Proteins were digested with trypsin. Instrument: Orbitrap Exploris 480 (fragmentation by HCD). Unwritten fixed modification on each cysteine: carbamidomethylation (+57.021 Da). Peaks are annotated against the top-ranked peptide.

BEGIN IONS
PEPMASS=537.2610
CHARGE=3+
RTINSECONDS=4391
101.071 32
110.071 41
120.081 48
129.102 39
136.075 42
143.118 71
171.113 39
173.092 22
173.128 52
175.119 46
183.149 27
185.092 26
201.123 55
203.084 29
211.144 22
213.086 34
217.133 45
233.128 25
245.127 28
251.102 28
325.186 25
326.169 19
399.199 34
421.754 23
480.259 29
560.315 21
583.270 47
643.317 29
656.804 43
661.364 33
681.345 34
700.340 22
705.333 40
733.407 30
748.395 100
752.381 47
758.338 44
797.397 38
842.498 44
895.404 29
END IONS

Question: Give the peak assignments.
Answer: b2 at 201.123 | a2 at 173.128 | imm(F) at 120.081 | y10++ at 583.270 | y1 at 175.119 | y6 at 758.338 | y11++ at 656.804 | imm(Y) at 136.075 | imm(H) at 110.071 | y12++ at 705.333 | imm(Q) at 101.071 | y5 at 643.317 | y4 at 480.259 | y7 at 895.404

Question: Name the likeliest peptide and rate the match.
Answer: LSPFAAQHDYSAFR - near certain, 99%

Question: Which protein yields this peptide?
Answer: Peptidase (pRL120625, Q1M3I9, Rhizobium johnstonii), residues 409 to 422 (shared; other genes: 9).